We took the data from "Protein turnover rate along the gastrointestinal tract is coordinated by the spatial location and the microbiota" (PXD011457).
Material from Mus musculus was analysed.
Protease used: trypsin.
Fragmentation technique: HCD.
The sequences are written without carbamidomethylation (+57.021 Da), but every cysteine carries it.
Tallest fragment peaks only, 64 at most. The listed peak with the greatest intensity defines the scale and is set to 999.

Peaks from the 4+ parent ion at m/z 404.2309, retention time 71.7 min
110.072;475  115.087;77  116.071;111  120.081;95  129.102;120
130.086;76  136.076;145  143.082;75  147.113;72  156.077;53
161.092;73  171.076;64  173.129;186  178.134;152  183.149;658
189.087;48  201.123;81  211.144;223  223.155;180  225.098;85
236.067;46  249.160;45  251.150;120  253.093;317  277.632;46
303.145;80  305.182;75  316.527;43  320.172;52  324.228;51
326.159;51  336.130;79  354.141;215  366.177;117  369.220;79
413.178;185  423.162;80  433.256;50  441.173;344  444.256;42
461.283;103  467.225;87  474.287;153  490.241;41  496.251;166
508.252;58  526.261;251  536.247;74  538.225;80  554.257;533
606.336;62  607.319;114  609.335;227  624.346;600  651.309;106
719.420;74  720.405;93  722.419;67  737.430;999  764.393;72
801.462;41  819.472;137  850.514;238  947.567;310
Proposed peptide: IYGLTKATVIEMFK
Certainty: 60%
Alternatives: none in contention
Precursor neutral mass: 1612.894 Da
Assigned peaks: 120.081 [immonium F] | 129.102 [y1-H2O] | 130.086 [y1-NH3] | 136.076 [immonium Y] | 147.113 [y1] | 249.160 [a2] | 277.632 [y4^2] | 474.287 [b9^2] | 536.247 [y4-H2O] | 554.257 [y4] | 947.567 [b9]